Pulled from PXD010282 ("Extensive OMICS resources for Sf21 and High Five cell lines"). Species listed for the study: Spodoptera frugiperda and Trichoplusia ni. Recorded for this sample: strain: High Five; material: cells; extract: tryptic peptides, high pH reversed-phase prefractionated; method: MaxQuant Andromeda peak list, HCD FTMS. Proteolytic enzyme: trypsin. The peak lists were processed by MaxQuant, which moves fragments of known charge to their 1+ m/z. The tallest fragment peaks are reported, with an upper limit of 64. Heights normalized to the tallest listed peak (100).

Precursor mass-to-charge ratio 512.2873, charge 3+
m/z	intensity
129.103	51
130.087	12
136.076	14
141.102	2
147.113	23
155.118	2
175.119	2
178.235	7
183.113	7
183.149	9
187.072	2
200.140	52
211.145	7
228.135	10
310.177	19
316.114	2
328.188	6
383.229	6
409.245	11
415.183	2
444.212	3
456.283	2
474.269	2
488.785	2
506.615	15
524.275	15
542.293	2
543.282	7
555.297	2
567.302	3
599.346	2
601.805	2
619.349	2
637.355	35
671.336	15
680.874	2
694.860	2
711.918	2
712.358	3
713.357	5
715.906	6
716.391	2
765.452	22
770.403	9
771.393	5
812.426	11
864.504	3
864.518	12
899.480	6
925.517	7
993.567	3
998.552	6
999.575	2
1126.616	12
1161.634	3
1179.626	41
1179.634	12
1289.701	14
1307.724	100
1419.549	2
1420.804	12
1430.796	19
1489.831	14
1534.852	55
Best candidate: NIKGEEVKLDVYK
Confidence: near certain
PTMs: none
Theoretical neutral mass: 1533.8403 Da
Mass error: -0.1 ppm
Cleavages seen: 11 of 12
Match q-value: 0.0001
Protein: Glutathione peroxidase (LOC113505219, A0A7E5WTY5)
Position in protein: 51-63
Organism: Trichoplusia ni
Observed mass: 1533.840 Da
Ion assignments:
129.103	51	y1-H2O
130.087	12	y1-NH3
136.076	14	imm. Y
141.102	2	unknown
147.113	23	y1
155.118	2	unknown
175.119	2	unknown
178.235	7	unknown
183.113	7	unknown
183.149	9	unknown
187.072	2	int(GE)
200.140	52	a2
211.145	7	unknown
228.135	10	b2
310.177	19	y2
316.114	2	int(GEE)
328.188	6	int(LDV)
383.229	6	y6^2+
409.245	11	y3
415.183	2	int(GEEV)
444.212	3	int(KGEE)
456.283	2	int(VKLD)
474.269	2	unknown
488.785	2	unknown
506.615	15	precursor-NH3^3+
524.275	15	y4
542.293	2	b5
543.282	7	unknown
555.297	2	b10-NH3^2+
567.302	3	unknown
599.346	2	unknown
601.805	2	unknown
619.349	2	y5-H2O
637.355	35	y5
671.336	15	b6
680.874	2	unknown
694.860	2	unknown
711.918	2	unknown
712.358	3	unknown
713.357	5	unknown
715.906	6	unknown
716.391	2	unknown
765.452	22	y6
770.403	9	b7
771.393	5	unknown
812.426	11	unknown
864.504	3	unknown
864.518	12	y7
899.480	6	unknown
925.517	7	unknown
993.567	3	y8
998.552	6	unknown
999.575	2	unknown
1126.616	12	b10
1161.634	3	unknown
1179.626	41	y10
1179.634	12	unknown
1289.701	14	y11-H2O
1307.724	100	y11
1419.549	2	unknown
1420.804	12	y12
1430.796	19	unknown
1489.831	14	unknown
1534.852	55	precursor